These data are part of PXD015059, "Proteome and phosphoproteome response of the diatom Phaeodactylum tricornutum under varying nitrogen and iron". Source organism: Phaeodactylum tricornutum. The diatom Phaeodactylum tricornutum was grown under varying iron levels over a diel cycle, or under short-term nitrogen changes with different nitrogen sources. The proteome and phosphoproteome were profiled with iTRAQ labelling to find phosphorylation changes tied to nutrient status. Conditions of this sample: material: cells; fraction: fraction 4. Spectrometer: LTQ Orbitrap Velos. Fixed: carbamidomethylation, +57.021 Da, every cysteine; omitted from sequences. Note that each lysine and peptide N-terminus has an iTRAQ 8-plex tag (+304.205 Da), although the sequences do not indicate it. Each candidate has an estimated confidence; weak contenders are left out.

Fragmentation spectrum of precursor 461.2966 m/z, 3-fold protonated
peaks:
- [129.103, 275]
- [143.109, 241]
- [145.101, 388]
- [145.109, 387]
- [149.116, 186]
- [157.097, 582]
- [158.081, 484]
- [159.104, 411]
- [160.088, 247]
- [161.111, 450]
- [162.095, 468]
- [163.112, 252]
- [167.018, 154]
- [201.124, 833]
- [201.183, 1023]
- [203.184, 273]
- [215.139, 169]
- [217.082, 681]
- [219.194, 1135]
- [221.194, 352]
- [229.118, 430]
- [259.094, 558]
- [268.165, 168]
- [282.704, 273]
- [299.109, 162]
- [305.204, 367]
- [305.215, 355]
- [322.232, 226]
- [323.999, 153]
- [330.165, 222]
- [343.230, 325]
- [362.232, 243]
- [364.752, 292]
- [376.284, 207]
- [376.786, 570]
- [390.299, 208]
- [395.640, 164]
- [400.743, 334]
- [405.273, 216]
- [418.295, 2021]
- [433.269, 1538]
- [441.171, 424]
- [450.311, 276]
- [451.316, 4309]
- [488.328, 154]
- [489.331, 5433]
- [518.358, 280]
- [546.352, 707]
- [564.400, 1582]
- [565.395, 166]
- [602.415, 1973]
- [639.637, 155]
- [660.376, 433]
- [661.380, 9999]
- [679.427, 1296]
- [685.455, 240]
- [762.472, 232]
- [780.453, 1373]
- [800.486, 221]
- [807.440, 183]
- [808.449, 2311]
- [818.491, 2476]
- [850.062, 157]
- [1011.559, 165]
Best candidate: LALTDLK - 99%
Modifications: only the fixed ones
Chemical formula: C49[13C]14H112N14[15N]2O17
Theoretical neutral mass: 1380.8802 Da
Intensity explained: 44%
Order not fixed by the main ion series: none
Peak annotations:
mz,ion
489.331,b2
451.316,y1
818.491,b5
418.295,b1
602.415,b3
564.400,y2
679.427,y3
201.124,int DL-CO
217.082,int TD
229.118,int DL
305.215,tag ion
282.704,y2++
685.455,b4-H2O
762.472,y4-H2O
330.165,int LTD
800.486,b5-H2O
390.299,a1
215.139,int LT
565.395,y2 M+1